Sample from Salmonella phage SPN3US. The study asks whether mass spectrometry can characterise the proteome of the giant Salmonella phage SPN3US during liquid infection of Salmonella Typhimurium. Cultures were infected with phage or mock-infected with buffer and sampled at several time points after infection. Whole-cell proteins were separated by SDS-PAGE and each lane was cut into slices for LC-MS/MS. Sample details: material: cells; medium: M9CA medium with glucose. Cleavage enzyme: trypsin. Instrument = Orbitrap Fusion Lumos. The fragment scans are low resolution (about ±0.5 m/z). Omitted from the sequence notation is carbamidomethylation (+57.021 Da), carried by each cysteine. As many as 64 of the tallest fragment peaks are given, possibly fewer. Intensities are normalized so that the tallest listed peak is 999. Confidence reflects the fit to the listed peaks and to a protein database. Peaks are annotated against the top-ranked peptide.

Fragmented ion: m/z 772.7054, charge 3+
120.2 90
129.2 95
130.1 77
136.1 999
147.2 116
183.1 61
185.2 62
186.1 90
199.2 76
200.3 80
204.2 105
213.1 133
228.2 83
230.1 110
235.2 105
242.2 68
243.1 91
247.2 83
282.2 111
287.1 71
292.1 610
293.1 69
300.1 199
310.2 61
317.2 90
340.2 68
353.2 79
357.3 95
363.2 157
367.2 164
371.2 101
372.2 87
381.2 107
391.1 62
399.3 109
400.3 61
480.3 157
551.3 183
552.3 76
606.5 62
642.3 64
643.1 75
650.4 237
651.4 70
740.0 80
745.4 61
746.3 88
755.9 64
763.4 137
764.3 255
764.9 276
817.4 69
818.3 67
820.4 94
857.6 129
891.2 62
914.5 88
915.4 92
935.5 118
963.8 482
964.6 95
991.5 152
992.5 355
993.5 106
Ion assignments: 136.1 = Imm-Y, 292.1 = b3, 963.8 = y17^2+, 764.3 = y13^2+, 363.2 = a4, 991.5 = b18-H2O^2+, 857.6 = y15^2+, 147.2 = y1, 204.2 = y2, 129.2 = b2 or y1-H2O, 915.4 = y16^2+, 317.2 = y3, 186.1 = y2-H2O, 120.2 = Imm-F, 914.5 = y8, 391.1 = b4
Top hit: AGYVPDSVPLEHHMFGMMLGK
Conf.: 90%
Lower-ranked matches: NDGTNNFYTANLGNGIVAIGYK 5%
Modified residues: none; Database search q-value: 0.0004; Order not fixed by the main ion series: A1-Y3, S7-V8, P9-H13, M14-M18